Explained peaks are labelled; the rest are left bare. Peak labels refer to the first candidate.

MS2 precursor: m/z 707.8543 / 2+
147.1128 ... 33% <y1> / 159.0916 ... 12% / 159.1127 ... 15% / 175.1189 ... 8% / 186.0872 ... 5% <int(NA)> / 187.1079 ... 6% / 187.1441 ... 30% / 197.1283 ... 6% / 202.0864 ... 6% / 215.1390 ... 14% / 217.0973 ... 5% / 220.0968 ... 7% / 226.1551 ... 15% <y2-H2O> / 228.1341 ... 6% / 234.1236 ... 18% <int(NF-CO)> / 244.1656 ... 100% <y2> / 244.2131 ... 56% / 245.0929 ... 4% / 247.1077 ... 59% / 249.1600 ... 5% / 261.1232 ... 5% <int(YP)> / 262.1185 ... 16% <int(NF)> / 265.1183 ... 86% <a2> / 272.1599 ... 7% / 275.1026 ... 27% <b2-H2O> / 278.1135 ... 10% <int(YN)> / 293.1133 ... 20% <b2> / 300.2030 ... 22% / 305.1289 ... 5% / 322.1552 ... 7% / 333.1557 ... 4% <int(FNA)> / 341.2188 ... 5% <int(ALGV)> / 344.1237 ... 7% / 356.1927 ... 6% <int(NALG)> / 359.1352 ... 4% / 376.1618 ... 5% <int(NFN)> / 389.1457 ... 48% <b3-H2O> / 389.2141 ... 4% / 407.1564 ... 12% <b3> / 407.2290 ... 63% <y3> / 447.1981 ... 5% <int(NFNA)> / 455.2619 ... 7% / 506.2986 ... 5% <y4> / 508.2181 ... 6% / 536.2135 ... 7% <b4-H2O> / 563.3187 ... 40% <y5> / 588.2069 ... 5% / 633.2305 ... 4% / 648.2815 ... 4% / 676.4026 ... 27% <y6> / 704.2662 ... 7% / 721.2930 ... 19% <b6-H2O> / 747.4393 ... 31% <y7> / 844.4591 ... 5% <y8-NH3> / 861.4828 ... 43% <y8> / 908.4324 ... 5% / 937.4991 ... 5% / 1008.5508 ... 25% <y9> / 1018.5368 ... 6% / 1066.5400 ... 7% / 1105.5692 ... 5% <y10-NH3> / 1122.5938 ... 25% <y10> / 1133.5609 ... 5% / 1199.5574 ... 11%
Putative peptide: EYNFNALGVYPK - high
Elemental formula: C67H95N15O19
Share of listed intensity explained: 66%
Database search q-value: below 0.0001
Protein match: phenylalanine--tRNA ligase (EHI_078230, C4M538)
Location: 198-209
Organism: Entamoeba histolytica
Order not fixed by the main ion series: E1-Y2

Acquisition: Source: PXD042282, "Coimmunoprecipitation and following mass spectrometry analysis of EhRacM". The sample was sourced from Entamoeba histolytica HM-1:IMSS. The study asks which proteins bind the Rho small GTPase EhRacM, a negative regulator of macropinocytosis in Entamoeba histolytica. HA-tagged EhRacM and an empty HA vector (mock) were expressed in trophozoites, crosslinked, and immunoprecipitated with anti-HA. Three independent co-IP pairs were analysed by shotgun proteomics. Experimental condition: strain: HM-1:IMSS; material: trophozoites; genotype: empty vector (pEhEx-HA mock); treatment: DSP crosslinking; medium: BIS medium; extract: anti-HA co-immunoprecipitation eluate. Enzymatic digestion was performed using trypsin. Instrument used: Orbitrap Fusion Lumos.